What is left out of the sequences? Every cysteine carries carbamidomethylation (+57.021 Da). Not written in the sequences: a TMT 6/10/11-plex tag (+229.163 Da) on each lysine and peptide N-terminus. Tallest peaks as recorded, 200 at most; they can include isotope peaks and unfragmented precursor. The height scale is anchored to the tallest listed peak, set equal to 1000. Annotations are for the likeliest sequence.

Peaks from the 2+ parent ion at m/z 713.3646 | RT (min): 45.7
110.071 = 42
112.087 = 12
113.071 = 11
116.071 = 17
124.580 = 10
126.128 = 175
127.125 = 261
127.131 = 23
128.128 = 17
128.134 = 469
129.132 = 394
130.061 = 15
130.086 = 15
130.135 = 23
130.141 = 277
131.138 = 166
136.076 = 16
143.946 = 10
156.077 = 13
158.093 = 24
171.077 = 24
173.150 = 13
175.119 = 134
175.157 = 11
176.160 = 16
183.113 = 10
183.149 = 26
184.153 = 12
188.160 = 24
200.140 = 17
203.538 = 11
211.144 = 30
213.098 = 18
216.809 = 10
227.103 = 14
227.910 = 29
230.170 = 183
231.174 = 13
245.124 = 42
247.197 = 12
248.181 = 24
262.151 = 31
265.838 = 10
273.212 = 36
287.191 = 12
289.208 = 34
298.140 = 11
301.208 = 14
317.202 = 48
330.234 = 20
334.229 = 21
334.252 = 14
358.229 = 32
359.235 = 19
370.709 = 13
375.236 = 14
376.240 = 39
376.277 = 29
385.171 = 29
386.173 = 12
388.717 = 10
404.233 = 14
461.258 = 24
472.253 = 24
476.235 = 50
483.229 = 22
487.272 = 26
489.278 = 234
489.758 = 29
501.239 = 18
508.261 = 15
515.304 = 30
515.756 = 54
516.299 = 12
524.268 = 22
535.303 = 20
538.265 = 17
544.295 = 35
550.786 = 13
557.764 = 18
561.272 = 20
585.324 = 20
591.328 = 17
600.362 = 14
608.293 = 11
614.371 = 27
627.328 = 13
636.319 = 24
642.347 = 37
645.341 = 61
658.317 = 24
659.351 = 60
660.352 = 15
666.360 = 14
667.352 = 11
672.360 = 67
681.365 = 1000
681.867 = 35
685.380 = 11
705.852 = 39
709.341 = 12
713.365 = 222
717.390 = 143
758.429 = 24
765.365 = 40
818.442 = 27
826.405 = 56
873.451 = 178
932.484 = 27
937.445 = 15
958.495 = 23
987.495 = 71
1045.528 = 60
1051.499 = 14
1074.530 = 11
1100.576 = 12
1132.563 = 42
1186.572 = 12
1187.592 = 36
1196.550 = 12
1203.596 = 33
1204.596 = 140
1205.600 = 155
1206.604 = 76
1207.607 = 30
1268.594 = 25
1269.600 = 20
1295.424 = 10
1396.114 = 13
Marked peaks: 175.119 is y1 +R, 262.151 is y2 +S, 375.236 is y3 +I, 489.278 is y4 +N, 717.390 is y6 +LD, 818.442 is y7 +T, 317.202 is b1 +S, 404.233 is b2 +S, 461.258 is b3 +G, 608.293 is b4 +M[Oxidation], 709.341 is b5 +T, 937.445 is b7 +LD, 1051.499 is b8 +N, 158.093 is y1-NH3, 245.124 is y2-NH3, 472.253 is y4-NH3, 958.495 is y9-CH4SO, 1045.528 is y10-CH4SO, 544.295 is b4-CH4SO, 645.341 is b5-CH4SO, 758.429 is b6-CH4SO, 873.451 is b7-CH4SO, 987.495 is b8-CH4SO, 1100.576 is b9-CH4SO, 289.208 is a1, 376.240 is a2, 681.365 is precursor-CH4SO²⁺, 713.365 is precursor²⁺, 112.087 is imm(R-NH3), 230.170 is intact tag, 126.128 is reporter ion, 127.125 is reporter ion, 127.131 is reporter ion, 128.128 is reporter ion, 128.134 is reporter ion, 129.132 is reporter ion, 130.135 is reporter ion, 130.141 is reporter ion, 131.138 is reporter ion, 231.174 is intact tag M+1, 681.867 is precursor-CH4SO²⁺ M+1
Candidate peptides:
1. SSGM[Oxidation]TLDNISR 0.99
Mods: oxidation on M4 | Molecular formula: C54[13C]4H101N16[15N]O22S | Calculated mass: 1424.7132 Da | Matched intensity: 67% | Bonds covered: 9 of 10 | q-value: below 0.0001 | Protein's organism: Homo sapiens | Precursor neutral mass: 1424.715 Da | Order not shown by the fragments: L6-D7

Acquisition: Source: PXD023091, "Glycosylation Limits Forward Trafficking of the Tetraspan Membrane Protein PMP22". The sample comes from Homo sapiens. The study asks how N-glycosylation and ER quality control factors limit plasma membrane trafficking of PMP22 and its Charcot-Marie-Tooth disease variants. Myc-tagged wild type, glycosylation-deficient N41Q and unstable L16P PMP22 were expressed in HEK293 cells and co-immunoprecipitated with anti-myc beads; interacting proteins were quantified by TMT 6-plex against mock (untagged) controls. Sample conditions: strain: HEK293; material: cell lysate; treatment: anti-myc co-immunoprecipitation (PMP22 bait); extract: anti-myc immunoprecipitate; method: TMT 6-plex, MudPIT LC-MS/MS. The digest was prepared with trypsin. Fragmentation was carried out by HCD.